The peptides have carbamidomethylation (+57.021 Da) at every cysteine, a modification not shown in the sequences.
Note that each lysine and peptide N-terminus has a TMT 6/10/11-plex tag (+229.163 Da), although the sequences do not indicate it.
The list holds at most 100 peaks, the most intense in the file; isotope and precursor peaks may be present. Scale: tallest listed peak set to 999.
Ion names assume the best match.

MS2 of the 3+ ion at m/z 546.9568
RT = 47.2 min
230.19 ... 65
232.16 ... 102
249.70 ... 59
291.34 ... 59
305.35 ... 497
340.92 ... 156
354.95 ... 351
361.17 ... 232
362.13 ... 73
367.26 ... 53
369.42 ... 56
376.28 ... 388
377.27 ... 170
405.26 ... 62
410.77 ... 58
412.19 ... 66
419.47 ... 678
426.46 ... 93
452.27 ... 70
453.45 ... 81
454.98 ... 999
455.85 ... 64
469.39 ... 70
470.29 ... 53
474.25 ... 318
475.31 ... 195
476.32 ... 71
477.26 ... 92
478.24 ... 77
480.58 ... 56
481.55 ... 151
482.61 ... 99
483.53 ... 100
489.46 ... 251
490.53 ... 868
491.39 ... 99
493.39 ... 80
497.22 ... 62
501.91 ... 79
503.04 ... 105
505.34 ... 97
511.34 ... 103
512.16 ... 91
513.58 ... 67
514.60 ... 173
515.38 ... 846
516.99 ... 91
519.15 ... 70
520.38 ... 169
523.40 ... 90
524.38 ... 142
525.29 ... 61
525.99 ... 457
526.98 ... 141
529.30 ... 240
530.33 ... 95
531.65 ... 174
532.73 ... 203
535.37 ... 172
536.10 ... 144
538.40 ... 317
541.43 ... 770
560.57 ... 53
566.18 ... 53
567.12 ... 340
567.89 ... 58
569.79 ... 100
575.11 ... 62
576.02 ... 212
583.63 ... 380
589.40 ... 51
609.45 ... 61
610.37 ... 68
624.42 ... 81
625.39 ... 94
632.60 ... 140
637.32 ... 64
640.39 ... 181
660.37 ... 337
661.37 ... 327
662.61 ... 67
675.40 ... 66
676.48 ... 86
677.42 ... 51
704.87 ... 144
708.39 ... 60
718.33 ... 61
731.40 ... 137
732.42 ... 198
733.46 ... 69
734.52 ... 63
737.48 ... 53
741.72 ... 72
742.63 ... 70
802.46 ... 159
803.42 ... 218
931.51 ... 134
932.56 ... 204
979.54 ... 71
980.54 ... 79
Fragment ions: 232.16 y2, 305.35 b3++, 354.95 b4++, 361.17 y3, 362.13 y3 13C, 367.26 b1, 419.47 b5++, 454.98 b6++, 474.25 y4, 490.53 b7++, 583.63 b8++, 609.45 b3, 660.37 y5, 708.39 b4, 731.40 y6, 802.46 y7, 931.51 y8, 979.54 b7
Peptide candidates:
1. HNQVEAAWLEGR - 0.99
Formula: C69[13C]4H112N21[15N]O21 | Error: +0.5 ppm | Matched intensity: 33% | Bonds covered: 9 of 11 | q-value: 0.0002 | Protein: E3 ubiquitin-protein ligase TRIM35 (TRIM35, Q9UPQ4) | Position in protein: 175-186 | Species: Homo sapiens | Order not shown by the fragments: N2-Q3, G11-R12

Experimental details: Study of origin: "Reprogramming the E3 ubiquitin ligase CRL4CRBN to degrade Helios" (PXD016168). The sample material stems from Homo sapiens. Sample conditions: run type: fraction series; strain: Jurkat; material: cells; health: T-cell acute lymphoblastic leukemia cell line; time: 4 hours; tmt channels: vehicle (DMSO) x3, ALV1 1 µM, ALV2 1 µM; fraction: 9. Proteolytic enzyme: trypsin. The spectra come from Orbitrap Fusion Lumos, and fragmentation was by CID. MS2 resolution: low (0.5 m/z tolerance).